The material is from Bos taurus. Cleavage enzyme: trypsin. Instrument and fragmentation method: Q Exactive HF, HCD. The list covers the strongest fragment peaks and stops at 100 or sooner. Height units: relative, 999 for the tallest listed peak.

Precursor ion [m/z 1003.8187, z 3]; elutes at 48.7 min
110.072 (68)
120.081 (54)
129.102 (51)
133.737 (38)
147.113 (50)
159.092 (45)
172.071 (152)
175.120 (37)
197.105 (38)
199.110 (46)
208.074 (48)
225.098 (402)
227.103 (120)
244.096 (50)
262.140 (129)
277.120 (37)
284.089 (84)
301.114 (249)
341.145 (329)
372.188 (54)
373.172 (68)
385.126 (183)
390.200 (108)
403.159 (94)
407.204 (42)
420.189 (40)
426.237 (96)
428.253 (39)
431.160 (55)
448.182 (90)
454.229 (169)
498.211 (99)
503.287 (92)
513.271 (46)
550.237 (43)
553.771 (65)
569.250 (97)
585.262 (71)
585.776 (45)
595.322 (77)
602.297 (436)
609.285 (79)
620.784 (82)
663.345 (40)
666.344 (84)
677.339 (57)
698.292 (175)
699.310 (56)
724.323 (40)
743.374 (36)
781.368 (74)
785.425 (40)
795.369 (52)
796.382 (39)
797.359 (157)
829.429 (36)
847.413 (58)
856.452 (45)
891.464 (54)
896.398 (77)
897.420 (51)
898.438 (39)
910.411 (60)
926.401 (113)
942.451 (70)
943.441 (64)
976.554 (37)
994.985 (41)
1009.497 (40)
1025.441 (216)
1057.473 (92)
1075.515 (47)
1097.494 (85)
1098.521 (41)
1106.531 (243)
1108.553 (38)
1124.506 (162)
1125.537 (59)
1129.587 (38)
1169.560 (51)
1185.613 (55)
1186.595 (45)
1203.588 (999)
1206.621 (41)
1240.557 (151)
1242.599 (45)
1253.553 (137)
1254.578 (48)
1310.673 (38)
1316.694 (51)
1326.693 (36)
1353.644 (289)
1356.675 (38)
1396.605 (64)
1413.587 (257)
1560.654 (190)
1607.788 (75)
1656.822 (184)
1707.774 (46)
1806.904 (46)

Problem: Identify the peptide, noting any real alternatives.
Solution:
1. SHC(+57.02)IAEVEKDAIPENLPPLTADFAEDK: secure, 99%

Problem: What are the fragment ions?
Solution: [(110.072, "imm(H)"), (120.081, "imm(F)"), (129.102, "y1-H2O"), (147.113, "y1"), (197.105, "a2"), (199.110, "int. PE-CO"), (225.098, "b2"), (227.103, "int. PE"), (262.140, "y2"), (341.145, "int. PEN"), (373.172, "y3-H2O"), (385.126, "b3"), (428.253, "int. KDAI"), (454.229, "int. IPEN"), (498.211, "b4"), (553.771, "y10 2+"), (569.250, "b5"), (585.262, "b10 2+"), (602.297, "y11 2+"), (609.285, "y5"), (620.784, "b11 2+"), (698.292, "b6"), (724.323, "y6"), (781.368, "b14-H2O 2+"), (797.359, "b7"), (896.398, "y8"), (926.401, "b8"), (1106.531, "y10"), (1203.588, "y11"), (1240.557, "b11"), (1353.644, "b12"), (1656.822, "y15")]
Likely interfering peptide: GNEFFC(+57.02)EVDEDYIQDK [z=2] - b2 172.071, b3 301.114, y3 390.200, b4 448.182, y5 666.344, y7 910.411, y8 1025.441, y9 1124.506, y10 1253.553, y11 1413.587, y12 1560.654